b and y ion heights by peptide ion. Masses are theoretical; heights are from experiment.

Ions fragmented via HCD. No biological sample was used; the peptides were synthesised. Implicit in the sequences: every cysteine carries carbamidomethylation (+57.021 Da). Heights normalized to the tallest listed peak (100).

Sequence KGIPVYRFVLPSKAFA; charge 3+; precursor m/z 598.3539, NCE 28
186.124 5.4 = b2
237.123 24.1 = y2
299.208 36.2 = b3
308.160 3.7 = y3
310.674 2.4 = y6²⁺
407.750 1.8 = b7²⁺
436.255 2.2 = y4
523.287 1.1 = y5
530.819 6.2 = b9²⁺
568.335 0.9 = y10²⁺
587.361 21.1 = b10²⁺
620.340 17.1 = y6
635.887 3.1 = b11²⁺
649.866 1.9 = y11²⁺
679.403 12.7 = b12²⁺
699.401 2.9 = y12²⁺
733.424 3.5 = y7
743.451 20.8 = b13²⁺
747.927 100.0 = y13²⁺
778.969 26.1 = b14²⁺
804.469 6.0 = y14²⁺
832.980 36.6 = y15²⁺
1060.630 1.2 = b9
1173.714 4.3 = b10

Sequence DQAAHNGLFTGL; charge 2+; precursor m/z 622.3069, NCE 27
132.102 30.0 = y1
189.123 77.6 = y2
244.093 37.4 = b2
290.171 80.1 = y3
315.130 10.8 = b3
347.649 2.3 = b7²⁺
386.167 3.4 = b4
404.191 6.9 = b8²⁺
437.239 17.5 = y4
477.725 12.6 = b9²⁺
523.226 9.4 = b5
528.249 24.8 = b10²⁺
550.324 2.2 = y5
556.760 11.2 = b11²⁺
637.269 10.0 = b6
694.290 15.9 = b7
807.374 92.0 = b8
858.447 5.2 = y8
929.484 7.7 = y9
954.443 100.0 = b9
1000.521 19.3 = y10
1055.490 26.3 = b10
1112.512 11.8 = b11

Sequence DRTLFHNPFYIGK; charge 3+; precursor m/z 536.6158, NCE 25
147.113 6.0 = y1
204.134 11.3 = y2
317.218 4.9 = y3
362.705 13.4 = y6²⁺
385.701 43.9 = b6²⁺
419.727 4.8 = y7²⁺
442.722 100.0 = b7²⁺
480.282 4.6 = y4
486.267 4.1 = b4
488.256 7.2 = y8²⁺
491.249 4.2 = b8²⁺
561.790 0.6 = y9²⁺
564.783 13.6 = b9²⁺
627.350 4.2 = y5
633.336 27.8 = b5
646.315 21.7 = b10²⁺
702.857 7.8 = b11²⁺
724.403 58.5 = y6
731.367 11.3 = b12²⁺
770.394 9.7 = b6
838.446 16.4 = y7
884.437 6.9 = b7
975.505 0.6 = y8

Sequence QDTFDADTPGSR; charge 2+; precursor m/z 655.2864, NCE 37
175.119 12.3 = y1
244.093 21.7 = b2
262.151 2.0 = y2
319.172 4.1 = y3
345.140 9.3 = b3
416.225 56.7 = y4
483.220 1.0 = y9²⁺
517.273 100.0 = y5
607.236 0.6 = b5
632.300 25.2 = y6
703.337 50.6 = y7
818.364 45.7 = y8
965.432 18.1 = y9
1066.480 16.8 = y10
1181.507 5.5 = y11